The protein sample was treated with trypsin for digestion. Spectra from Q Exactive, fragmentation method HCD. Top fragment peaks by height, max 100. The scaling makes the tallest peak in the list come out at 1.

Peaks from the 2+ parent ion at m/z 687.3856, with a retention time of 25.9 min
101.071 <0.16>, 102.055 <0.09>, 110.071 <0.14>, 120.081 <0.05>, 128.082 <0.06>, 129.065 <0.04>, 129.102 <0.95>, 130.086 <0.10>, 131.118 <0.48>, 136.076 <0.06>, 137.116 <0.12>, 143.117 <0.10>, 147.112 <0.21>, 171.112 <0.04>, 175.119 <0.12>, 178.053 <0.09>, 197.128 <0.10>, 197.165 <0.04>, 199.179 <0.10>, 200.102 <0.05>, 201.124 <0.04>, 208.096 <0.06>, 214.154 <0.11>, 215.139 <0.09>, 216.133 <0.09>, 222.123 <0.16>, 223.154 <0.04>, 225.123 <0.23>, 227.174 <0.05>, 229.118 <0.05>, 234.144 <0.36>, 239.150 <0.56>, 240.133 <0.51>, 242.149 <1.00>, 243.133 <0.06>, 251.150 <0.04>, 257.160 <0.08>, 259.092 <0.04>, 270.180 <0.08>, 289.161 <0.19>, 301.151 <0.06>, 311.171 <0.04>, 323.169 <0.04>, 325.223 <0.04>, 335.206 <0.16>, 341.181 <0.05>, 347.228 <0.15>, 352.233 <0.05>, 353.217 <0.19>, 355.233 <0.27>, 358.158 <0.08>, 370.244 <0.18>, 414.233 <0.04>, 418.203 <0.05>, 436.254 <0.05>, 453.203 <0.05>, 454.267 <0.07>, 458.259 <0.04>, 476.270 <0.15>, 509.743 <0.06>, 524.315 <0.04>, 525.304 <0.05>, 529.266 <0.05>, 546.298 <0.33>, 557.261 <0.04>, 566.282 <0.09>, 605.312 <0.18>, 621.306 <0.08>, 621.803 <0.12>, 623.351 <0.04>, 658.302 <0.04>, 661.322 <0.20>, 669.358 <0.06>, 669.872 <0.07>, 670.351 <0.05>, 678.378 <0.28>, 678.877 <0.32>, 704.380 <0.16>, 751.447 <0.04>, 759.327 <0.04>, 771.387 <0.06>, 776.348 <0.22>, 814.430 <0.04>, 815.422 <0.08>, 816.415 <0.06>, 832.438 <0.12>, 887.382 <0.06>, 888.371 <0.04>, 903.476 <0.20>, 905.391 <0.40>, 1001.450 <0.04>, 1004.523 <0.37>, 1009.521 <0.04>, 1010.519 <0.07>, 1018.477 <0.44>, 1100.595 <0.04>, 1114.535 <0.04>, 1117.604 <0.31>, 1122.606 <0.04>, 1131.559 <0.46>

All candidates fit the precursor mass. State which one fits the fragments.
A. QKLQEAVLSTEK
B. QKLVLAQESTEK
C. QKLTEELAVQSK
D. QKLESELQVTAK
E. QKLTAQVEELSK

Result: E, QKLTAQVEELSK. The counts of b and y ions that match are 6 for A, 6 for B, 8 for C, 6 for D and 13 for E.

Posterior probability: 99%
Peak identities: 101.071 [a1] | 102.055 [E immonium] | 129.102 [y1-H2O] | 130.086 [y1-NH3] | 147.112 [y1] | 216.133 [y2-H2O] | 234.144 [y2] | 239.150 [b2-H2O] | 240.133 [b2-NH3] | 257.160 [b2] | 301.151 [int. TAQ] | 347.228 [y3] | 352.233 [b3-H2O] | 353.217 [b3-NH3] | 358.158 [int. VEE] | 370.244 [b3] | 414.233 [int. LTAQ] | 454.267 [b4-NH3] | 458.259 [y4-H2O] | 476.270 [y4] | 524.315 [b5-H2O] | 525.304 [b5-NH3] | 605.312 [y5] | 623.351 [y11^2+] | 678.378 [prec-H2O^2+] | 678.877 [prec-NH3^2+] | 704.380 [y6] | 751.447 [b7-H2O] | 814.430 [y7-H2O] | 832.438 [y7] | 903.476 [y8] | 1004.523 [y9] | 1009.521 [b9-H2O] | 1010.519 [b9-NH3] | 1117.604 [y10] | 1122.606 [b10-H2O]